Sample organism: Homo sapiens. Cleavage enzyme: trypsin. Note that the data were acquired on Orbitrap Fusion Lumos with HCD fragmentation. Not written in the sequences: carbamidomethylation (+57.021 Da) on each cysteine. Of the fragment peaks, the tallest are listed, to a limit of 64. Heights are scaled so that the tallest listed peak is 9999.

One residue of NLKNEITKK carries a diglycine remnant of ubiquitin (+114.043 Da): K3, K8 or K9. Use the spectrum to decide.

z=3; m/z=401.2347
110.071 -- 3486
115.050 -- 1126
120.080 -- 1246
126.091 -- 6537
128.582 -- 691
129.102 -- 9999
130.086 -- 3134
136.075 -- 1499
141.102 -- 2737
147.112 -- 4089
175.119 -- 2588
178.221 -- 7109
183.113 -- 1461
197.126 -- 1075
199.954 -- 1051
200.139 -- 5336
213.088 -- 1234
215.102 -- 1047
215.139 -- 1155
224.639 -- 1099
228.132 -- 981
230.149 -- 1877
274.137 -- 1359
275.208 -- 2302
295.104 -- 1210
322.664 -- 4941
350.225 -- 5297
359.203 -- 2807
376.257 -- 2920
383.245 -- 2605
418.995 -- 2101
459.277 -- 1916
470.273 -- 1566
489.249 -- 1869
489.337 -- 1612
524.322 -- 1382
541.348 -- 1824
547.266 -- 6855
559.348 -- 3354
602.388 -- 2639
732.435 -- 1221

Site = K3; peptide = NLK(gg)NEITKK. Fits K3, not K8: y2 at 275.208, y3 at 376.257 and y4 at 489.337. The ions y1 at 147.112, y2 at 275.208 and y3 at 376.257 fit K3 and not K9.

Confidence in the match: firm
Explained peaks: 129.102 [y1-H2O] | 200.139 [a2] | 147.112 [y1] | 130.086 [y1-NH3] | 376.257 [y3] | 275.208 [y2] | 489.337 [y4] | 470.273 [b3] | 732.435 [y6] | 228.132 [b2]